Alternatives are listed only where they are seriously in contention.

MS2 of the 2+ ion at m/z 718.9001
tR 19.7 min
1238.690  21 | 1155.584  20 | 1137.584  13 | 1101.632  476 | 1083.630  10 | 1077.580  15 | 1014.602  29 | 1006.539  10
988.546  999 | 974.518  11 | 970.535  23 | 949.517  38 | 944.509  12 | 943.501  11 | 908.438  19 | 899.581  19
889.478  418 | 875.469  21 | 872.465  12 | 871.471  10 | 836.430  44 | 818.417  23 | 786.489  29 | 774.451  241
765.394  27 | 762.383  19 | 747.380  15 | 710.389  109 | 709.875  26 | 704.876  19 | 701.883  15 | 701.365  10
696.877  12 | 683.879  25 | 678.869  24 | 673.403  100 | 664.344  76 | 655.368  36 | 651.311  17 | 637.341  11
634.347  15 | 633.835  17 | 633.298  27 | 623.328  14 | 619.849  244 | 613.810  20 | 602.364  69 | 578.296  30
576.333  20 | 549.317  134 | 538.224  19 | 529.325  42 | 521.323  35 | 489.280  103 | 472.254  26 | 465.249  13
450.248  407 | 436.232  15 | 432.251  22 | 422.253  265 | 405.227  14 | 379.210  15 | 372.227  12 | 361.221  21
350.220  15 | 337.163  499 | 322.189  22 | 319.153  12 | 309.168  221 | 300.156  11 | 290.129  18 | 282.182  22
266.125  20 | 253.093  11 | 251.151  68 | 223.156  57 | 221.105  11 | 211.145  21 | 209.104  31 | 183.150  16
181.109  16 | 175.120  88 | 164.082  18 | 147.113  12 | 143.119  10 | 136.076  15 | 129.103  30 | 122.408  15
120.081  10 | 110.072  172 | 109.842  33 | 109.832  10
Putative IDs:
#1 GIDHDIIVEAAKR, high
Mods: none
Molecular formula: C62H105N19O20
Calculated mass: 1435.7783 Da
Intensity explained: 11%
Bonds covered: 6 of 12
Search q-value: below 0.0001
From protein: Bacterial extracellular solute-binding protein, family 3 (DVU_3139, Q726G9)
Taxon: Nitratidesulfovibrio vulgaris
Observed mass: 1435.786 Da
Order not fixed by the main ion series: G1-D3, V8-K12
Assignments:
ion	m/z
y1	175.120
y6	673.403
y7	786.489
y8	899.581
y9	1014.602
y10++	576.333
b5	538.224
b6	651.311
b6-H2O	633.298
b12-NH3++	623.328
a2	143.119
precursor-NH3++	710.389
imm H	110.072

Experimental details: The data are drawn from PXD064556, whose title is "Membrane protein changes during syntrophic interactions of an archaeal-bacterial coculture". Species listed for the study: Nitratidesulfovibrio vulgaris str. Hildenborough and Methanococcus maripaludis S2. Experimental condition: material: whole cells; medium: CCMA medium, anaerobic, 37 °C; time: stationary phase. Protease for the digest: trypsin. Instrument: Orbitrap Exploris 480 (fragmentation by HCD).